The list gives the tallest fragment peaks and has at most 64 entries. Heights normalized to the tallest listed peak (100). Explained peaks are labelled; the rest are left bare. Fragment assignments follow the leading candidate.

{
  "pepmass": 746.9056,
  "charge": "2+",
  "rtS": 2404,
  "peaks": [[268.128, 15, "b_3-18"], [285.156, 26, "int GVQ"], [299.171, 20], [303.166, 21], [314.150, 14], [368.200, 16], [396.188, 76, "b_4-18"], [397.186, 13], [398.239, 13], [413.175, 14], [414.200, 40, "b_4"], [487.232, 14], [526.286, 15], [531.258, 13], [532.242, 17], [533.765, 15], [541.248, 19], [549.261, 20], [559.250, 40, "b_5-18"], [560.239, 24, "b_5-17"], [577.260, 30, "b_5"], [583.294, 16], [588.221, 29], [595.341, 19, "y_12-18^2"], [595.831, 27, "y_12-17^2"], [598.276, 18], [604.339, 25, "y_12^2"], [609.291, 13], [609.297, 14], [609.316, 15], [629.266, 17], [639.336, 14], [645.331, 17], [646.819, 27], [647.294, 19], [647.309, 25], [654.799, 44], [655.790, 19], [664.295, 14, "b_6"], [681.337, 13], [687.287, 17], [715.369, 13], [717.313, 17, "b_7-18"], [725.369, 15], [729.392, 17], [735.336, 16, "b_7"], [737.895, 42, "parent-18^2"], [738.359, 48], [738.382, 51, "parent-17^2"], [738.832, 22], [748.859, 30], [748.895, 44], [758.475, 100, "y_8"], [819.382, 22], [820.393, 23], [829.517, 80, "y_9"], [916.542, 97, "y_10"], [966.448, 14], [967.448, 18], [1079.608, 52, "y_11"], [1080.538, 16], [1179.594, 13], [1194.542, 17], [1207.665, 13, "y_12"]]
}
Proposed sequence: EGVQYSAGGGTILLK (confidence 0.90)
Formula: C66H109N17O22 | Theoretical neutral mass: 1491.7933 Da | Matched intensity: 48% | Cleavages seen: 5 of 14 | Measured neutral mass: 1491.797 Da

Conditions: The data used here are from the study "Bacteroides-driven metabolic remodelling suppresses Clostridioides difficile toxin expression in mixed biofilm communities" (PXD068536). The specimen is from Phocaeicola dorei CL02T00C15. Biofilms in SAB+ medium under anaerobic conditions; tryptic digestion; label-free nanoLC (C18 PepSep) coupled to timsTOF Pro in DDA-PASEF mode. Proteolytic enzyme: trypsin. Recorded on timsTOF Pro.